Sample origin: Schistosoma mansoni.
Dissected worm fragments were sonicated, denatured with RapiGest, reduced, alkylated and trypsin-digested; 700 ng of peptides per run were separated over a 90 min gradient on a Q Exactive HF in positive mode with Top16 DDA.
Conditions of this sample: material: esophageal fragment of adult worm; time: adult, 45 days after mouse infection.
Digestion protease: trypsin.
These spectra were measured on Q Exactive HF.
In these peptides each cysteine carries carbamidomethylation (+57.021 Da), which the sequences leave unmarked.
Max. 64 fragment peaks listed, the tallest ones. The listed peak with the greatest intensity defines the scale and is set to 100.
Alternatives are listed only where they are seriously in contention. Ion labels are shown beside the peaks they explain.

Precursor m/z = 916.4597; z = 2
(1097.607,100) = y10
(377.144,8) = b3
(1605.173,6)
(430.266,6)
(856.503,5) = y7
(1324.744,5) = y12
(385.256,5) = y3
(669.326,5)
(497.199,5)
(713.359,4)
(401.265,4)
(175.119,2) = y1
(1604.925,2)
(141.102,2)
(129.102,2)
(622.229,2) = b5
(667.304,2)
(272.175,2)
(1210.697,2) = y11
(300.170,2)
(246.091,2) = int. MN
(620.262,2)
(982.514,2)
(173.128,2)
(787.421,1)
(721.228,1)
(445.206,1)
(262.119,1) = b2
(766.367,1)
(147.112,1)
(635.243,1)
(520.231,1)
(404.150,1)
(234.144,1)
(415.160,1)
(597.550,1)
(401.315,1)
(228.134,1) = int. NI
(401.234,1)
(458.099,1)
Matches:
#1 FNDMNIPGSPFQVPIR (prob. 99%)
Modified residues: none | Explained intensity: 68% | Backbone bonds with an ion: 8 of 15 | Measured neutral mass: 1830.905 Da | Residues the ladder does not order: F1-N2, P7-S9, P10-V13, P14-I15